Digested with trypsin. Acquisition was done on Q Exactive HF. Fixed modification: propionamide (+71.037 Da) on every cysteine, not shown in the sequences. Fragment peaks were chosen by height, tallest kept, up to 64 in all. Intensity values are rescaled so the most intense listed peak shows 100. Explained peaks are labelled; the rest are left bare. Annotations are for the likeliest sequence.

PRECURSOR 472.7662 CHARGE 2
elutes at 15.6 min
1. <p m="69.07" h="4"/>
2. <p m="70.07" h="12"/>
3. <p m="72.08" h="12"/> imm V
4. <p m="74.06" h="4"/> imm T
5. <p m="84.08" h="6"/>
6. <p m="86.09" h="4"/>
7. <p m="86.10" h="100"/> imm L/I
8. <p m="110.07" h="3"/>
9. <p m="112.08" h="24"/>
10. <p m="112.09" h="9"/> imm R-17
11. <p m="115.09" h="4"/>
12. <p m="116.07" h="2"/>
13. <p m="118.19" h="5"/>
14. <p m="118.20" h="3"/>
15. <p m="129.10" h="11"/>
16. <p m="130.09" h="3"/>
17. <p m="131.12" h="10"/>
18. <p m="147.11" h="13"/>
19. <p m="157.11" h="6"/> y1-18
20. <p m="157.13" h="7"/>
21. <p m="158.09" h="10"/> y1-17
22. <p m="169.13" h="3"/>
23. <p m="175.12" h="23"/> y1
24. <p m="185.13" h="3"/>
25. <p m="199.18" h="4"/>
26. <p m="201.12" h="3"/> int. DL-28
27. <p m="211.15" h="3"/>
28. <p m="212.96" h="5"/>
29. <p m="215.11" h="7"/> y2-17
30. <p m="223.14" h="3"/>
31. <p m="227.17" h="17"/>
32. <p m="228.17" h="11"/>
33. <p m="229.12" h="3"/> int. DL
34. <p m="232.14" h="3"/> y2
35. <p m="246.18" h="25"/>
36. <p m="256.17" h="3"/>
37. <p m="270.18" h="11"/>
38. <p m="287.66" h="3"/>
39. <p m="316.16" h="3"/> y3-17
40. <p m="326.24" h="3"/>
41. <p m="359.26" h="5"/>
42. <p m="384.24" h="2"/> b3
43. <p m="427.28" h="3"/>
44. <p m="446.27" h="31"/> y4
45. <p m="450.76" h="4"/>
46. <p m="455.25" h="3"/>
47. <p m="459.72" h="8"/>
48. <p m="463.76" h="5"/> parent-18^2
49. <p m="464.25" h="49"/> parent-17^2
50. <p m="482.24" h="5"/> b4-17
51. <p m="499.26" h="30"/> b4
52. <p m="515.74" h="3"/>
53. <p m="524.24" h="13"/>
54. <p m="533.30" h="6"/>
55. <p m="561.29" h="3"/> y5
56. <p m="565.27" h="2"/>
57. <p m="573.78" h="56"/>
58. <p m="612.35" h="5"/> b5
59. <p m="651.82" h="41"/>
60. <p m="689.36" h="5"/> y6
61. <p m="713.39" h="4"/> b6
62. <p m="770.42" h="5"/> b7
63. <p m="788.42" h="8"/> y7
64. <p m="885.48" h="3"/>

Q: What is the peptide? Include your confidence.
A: RVQDLTGR, 99%

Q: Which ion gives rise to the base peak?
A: You are looking at imm L/I at m/z 86.10, which corresponds to the immonium ion of leucine or isoleucine.

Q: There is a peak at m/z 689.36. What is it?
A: That peak, m/z 689.36, is y6: the last 6 residues (QDLTGR), charge 1+.

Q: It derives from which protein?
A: UDP-glucose 4-epimerase (GALE, Q3T105), residues 51 to 58.